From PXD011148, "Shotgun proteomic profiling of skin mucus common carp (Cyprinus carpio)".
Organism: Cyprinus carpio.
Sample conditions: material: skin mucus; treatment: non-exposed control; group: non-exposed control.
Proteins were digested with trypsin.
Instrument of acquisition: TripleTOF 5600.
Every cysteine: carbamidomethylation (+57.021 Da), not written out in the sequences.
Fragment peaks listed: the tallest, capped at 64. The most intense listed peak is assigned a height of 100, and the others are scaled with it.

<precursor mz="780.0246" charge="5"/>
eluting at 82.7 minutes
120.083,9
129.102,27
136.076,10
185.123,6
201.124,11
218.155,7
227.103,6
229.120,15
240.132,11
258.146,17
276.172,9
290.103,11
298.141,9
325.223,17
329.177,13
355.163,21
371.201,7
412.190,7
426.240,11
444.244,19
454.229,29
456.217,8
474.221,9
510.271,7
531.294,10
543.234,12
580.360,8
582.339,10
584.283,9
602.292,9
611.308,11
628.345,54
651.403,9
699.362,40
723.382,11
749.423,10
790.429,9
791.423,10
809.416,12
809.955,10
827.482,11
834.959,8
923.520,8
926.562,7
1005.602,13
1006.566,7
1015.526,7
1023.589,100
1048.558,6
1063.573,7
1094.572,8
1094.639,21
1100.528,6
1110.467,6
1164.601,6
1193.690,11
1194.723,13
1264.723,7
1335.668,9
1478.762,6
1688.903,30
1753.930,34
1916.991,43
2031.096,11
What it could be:
#1 [-17.0265]-QKDVKPKPTPIDDTAALDILSSDLSAVAPVKPSAPEAK - 0.90
Chemical formula: C173H287N43O58; Calculated mass: 3895.0830 Da; Error: +0.9 ppm; Cleavages seen: 17 of 37; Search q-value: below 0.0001; Measured neutral mass: 3895.087 Da
Peak annotations: y(4) (444.244), y(5)++ (258.146), y(7) (699.362), y(10) (1023.589), y(11) (1094.639), y(12) (1193.690), y(13) (1264.723), y(16)++ (790.429), y(18) (1753.930), b(2) (240.132), b(3) (355.163), b(4) (454.229), b(13)++ (723.382), b(15)++ (809.416), b(16) (1688.903), b(18) (1916.991), b(19)++ (1015.526), y(1)-H2O (129.102), y(2)-NH3 (201.124), y(3)-H2O (329.177), y(4)-H2O (426.240), y(10)-NH3 (1006.566), b(20)-NH3++ (1063.573), PE internal (227.103), ID internal (229.120), APE internal (298.141), VKP internal (325.223)